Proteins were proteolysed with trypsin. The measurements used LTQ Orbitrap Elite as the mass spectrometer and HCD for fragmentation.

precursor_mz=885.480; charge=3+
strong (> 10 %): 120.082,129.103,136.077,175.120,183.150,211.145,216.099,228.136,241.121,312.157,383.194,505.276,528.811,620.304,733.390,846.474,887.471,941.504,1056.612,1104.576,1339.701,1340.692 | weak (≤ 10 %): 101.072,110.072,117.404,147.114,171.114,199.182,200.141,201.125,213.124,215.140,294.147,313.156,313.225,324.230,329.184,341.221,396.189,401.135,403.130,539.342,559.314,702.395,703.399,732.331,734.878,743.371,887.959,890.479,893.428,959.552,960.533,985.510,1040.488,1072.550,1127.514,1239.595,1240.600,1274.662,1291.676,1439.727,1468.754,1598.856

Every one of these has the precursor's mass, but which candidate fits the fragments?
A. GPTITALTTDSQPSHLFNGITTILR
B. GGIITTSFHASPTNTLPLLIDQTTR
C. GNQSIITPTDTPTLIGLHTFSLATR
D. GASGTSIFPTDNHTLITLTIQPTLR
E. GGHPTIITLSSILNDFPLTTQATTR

Candidate B, GGIITTSFHASPTNTLPLLIDQTTR. How many b and y ions match? 1 for A, 13 for B, 2 for C, 2 for D and 1 for E.

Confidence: very high
Annotation:
immonium Q 101.07
immonium H 110.07
immonium F 120.08
int GI 171.11
y1 175.12
int LP-CO 183.15
a3 200.14
int LP 211.15
int IT 215.14
int TN 216.10
b3 228.14
a4 313.23
int LPL 324.23
int NTL 329.18
b4 341.22
y4 505.28
y9(2+) 528.81
y5 620.30
y6 733.39
b15(2+) 743.37
y7 846.47
y8 959.55
b10 985.51
y9 1056.61
b11 1072.55